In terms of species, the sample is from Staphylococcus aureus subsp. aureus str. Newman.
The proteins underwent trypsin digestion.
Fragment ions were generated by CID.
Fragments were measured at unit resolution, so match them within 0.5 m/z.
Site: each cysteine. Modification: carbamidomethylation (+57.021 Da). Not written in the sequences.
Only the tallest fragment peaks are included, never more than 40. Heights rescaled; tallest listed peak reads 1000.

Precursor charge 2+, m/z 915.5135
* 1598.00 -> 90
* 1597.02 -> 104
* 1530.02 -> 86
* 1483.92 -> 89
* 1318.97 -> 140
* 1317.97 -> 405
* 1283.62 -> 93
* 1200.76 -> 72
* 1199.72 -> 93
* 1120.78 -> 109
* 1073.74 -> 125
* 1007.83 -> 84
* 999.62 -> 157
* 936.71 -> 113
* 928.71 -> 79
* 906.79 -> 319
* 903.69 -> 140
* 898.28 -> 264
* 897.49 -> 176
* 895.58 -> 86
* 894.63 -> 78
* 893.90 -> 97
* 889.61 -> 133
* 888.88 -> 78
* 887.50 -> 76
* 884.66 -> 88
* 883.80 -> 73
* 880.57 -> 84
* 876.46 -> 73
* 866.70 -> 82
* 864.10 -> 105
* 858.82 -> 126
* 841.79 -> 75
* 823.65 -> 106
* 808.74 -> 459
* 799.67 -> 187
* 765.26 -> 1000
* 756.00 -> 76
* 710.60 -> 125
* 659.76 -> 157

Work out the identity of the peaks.
y13++	765.26
y14++	808.74
y11	1317.97
prec-H2O++	906.79
y11++	659.76
y11 isotope	1318.97
y6	710.60
y9	1073.74
y8	936.71
b10	1120.78
y7	823.65
b14	1597.02
b13	1483.92
b8	894.63
y13-H2O++	756.00
b8-H2O	876.46

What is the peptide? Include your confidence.
  LTSPNPFHLIYSILSK	confident

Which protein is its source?
ATP-dependent helicase/nuclease subunit A (addA, A6QFH8), residues 897 to 912.

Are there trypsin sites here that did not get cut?
Missed sites: 0.

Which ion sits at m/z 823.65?
Ion y7 is the peak at m/z 823.65: the last 7 residues (IYSILSK), charge 1+.